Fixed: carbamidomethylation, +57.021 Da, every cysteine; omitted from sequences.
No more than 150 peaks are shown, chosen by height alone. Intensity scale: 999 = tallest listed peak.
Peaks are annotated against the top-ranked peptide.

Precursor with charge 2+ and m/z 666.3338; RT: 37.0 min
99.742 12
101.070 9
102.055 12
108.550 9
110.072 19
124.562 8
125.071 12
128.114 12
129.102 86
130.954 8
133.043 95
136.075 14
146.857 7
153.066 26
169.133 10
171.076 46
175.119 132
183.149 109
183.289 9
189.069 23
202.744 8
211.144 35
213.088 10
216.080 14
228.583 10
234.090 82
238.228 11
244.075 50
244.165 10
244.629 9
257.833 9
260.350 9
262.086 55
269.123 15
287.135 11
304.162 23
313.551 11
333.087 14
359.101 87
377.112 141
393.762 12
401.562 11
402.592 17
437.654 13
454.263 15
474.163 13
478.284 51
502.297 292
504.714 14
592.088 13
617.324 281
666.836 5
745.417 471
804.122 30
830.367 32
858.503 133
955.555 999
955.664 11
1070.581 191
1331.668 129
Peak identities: y1 +R 175.119, y2 +E 304.162, y4 +VV 502.297, y5 +D 617.324, y6 +K 745.417, y7 +I 858.503, y8 +P 955.555, y8²⁺ 478.284, y9 +D 1070.581, b2 +CT 262.086, b3 +D 377.112, b4 +P 474.163, b7 +IKD 830.367, y2-NH3 287.135, b2-H2O 244.075, b3-H2O 359.101, a1 133.043, a2 234.090, precursor 1331.668, internal-PI-CO 183.149, internal-PI 211.144, internal-DP 213.088, internal-DPIK 454.263, immonium E 102.055
Suggested sequence: CTDPIKDVVER
Assignment confidence: 0.99
Error: -1.5 ppm | Backbone bonds with an ion: 8 of 10 | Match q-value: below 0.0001 | Protein: Hypothetical Schistosoma spp. protein UPF0506 (G4VLW5) | Position in protein: 83-93 | Organism: Schistosoma mansoni | Observed mass: 1330.653 Da

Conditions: The specimen is from Schistosoma mansoni. Sample details: material: esophageal fragment of adult worm; time: adult, 45 days after mouse infection. Enzyme used for proteolysis: trypsin. Instrument used: Q Exactive HF.